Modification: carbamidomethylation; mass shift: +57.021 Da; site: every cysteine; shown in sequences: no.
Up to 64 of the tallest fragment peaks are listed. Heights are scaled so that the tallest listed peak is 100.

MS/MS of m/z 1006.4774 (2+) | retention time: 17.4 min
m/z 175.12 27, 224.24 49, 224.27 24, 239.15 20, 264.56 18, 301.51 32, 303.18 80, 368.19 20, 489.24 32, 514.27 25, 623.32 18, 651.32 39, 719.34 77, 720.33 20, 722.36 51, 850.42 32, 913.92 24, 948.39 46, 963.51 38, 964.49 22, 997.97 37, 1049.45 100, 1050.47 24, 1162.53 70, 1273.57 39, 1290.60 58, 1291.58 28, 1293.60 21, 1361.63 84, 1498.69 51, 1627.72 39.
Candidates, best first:
- GKAQEHAQLTGGDTEGEQR - firm, 99%
Modified residues: none
Theoretical neutral mass: 2010.9355 Da
Intensity explained: 81%
Cleavages seen: 12 of 18
Labelled peaks:
m/z 175.12 27 [y(1)], 224.24 49 [none], 224.27 24 [none], 239.15 20 [b(3)-H2O], 264.56 18 [none], 301.51 32 [none], 303.18 80 [y(2)], 368.19 20 [b(4)-NH3], 489.24 32 [y(4)], 514.27 25 [b(5)], 623.32 18 [none], 651.32 39 [b(6)], 719.34 77 [y(6)], 720.33 20 [none], 722.36 51 [b(7)], 850.42 32 [b(8)], 913.92 24 [y(17)++], 948.39 46 [y(9)], 963.51 38 [b(9)], 964.49 22 [none], 997.97 37 [precursor-NH3++], 1049.45 100 [y(10)], 1050.47 24 [none], 1162.53 70 [y(11)], 1273.57 39 [y(12)-NH3], 1290.60 58 [y(12)], 1291.58 28 [none], 1293.60 21 [b(13)], 1361.63 84 [y(13)], 1498.69 51 [y(14)], 1627.72 39 [y(15)].

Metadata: The material is from Streptomyces peucetius subsp. caesius. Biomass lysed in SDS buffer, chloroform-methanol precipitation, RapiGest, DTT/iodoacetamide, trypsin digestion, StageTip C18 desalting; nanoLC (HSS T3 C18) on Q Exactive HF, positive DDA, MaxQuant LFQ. Cleaved with trypsin. Mass spectrometer Q Exactive HF, fragmentation HCD.